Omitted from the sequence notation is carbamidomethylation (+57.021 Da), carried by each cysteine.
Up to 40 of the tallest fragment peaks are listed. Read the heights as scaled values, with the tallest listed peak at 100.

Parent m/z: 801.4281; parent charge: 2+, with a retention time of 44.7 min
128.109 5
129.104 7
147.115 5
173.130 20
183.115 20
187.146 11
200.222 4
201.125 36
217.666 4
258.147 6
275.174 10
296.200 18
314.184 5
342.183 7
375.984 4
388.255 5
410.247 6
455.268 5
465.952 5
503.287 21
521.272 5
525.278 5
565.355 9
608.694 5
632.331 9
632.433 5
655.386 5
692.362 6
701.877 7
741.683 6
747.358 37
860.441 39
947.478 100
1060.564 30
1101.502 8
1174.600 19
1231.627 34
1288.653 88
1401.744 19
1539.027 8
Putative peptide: VTIGGNLSLDEDIQK
Chance of being right: 99%
Chemical formula: C68H116N18O26; Calculated mass: 1600.8308 Da; Error: +6.8 ppm; Protein match: Sterile alpha motif domain-containing protein 7 (SAMD7, Q7Z3H4); Position in protein: 312-326; Residues the ladder does not order: V1-T2
Explained peaks:
128.109 5 unassigned
129.104 7 y1-H2O
147.115 5 y1
173.130 20 a2
183.115 20 b2-H2O
187.146 11 unassigned
200.222 4 unassigned
201.125 36 b2
217.666 4 unassigned
258.147 6 y2-NH3
275.174 10 y2
296.200 18 b3-H2O
314.184 5 unassigned
342.183 7 internal IGGN
375.984 4 unassigned
388.255 5 y3
410.247 6 b5-H2O
455.268 5 unassigned
465.952 5 unassigned
503.287 21 y4
521.272 5 unassigned
525.278 5 b6-NH3
565.355 9 unassigned
608.694 5 unassigned
632.331 9 y5
632.433 5 unassigned
655.386 5 b7
692.362 6 y13-H2O^2+
701.877 7 unassigned
741.683 6 unassigned
747.358 37 y6
860.441 39 y7
947.478 100 y8
1060.564 30 y9
1101.502 8 unassigned
1174.600 19 y10
1231.627 34 y11
1288.653 88 y12
1401.744 19 y13
1539.027 8 unassigned

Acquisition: Source species: Homo sapiens. Fragmented using HCD.